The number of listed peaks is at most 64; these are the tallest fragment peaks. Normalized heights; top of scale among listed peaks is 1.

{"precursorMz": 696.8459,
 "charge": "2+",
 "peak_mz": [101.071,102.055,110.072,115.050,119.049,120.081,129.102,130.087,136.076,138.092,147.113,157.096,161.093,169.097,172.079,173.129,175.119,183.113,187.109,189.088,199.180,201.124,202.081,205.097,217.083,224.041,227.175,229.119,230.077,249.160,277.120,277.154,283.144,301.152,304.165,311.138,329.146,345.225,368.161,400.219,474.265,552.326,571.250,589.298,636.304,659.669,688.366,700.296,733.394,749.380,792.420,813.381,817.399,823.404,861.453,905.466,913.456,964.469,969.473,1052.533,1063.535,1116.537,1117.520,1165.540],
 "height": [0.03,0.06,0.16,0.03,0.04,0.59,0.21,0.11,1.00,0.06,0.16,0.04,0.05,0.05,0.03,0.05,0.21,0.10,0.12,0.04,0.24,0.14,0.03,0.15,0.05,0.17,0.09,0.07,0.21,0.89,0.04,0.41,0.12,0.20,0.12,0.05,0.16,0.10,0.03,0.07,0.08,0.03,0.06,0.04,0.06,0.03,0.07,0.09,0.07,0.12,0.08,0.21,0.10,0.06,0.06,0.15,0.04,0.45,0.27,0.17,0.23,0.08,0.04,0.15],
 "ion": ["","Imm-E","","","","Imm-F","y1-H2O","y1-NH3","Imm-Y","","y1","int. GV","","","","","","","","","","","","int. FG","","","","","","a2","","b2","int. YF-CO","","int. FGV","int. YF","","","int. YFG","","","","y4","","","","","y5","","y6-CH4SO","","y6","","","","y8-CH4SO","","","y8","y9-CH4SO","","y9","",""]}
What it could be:
- LYFGVIENM(+15.99)YK, fairly confident
Mods: oxidation on M9 | Elemental formula: C66H97N13O18S | Calculated mass: 1391.6795 Da | Precursor mass error: -1.6 ppm | Share of listed intensity explained: 55% | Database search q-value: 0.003 | Taxon: Bacillus subtilis | Measured neutral mass: 1391.677 Da | Order not fixed by the main ion series: L1-Y2, G4-V5, N8-Y10
Apparently also in the isolation window: GGDVVFEVDEGLR (2+, m/z 696.34): b2 = 115.050, y1 = 175.119, b3 = 230.077, b4 = 329.146, y3 = 345.225, y4 = 474.265, y6 = 688.366, y7 = 817.399, y8 = 964.469, y9 = 1063.535

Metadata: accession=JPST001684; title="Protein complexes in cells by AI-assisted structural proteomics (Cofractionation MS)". Taxonomy: Bacillus subtilis subsp. subtilis str. 168. The digest was prepared with trypsin. Instrument for these spectra: Q Exactive.